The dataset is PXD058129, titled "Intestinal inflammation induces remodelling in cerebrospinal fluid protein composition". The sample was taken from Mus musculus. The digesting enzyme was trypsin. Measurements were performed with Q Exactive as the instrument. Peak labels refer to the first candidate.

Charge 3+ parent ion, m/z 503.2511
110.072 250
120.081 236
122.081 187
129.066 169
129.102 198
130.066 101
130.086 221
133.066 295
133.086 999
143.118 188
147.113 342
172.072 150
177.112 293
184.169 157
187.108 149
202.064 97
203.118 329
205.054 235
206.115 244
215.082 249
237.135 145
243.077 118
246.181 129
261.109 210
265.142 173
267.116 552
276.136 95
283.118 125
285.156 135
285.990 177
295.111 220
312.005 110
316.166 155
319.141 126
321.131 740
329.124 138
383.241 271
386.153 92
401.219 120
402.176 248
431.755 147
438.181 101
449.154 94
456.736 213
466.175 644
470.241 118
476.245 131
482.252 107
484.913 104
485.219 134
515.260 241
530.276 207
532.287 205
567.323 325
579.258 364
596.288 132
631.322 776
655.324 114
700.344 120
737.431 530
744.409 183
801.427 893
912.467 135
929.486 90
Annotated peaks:
110.072  imm. H
120.081  imm. F
129.102  y1-H2O
130.086  y1-NH3
147.113  y1
246.181  y2
267.116  a2
285.156  int(GNL)
295.111  b2
316.166  y5++
319.141  int(FGN)
383.241  y3
401.219  y7++
402.176  b4-CH4SO
438.181  a4
449.154  b4-NH3
456.736  y8-NH3++
466.175  b4
485.219  int(TM(+15.99)HV)
515.260  b5-CH4SO
530.276  y4
567.323  y5-CH4SO
579.258  b5
631.322  y5
700.344  b7-CH4SO
737.431  y7-CH4SO
744.409  y6
801.427  y7
912.467  y8-NH3
929.486  y8
Possible identities:
1) M(+15.99)FGNLQGLTM(+15.99)HVK (confidence 99%)
Monoisotopic mass: 1506.7323 Da
Cleavages seen: 10 of 12
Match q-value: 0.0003
Organism: Mus musculus
Precursor neutral mass: 1506.731 Da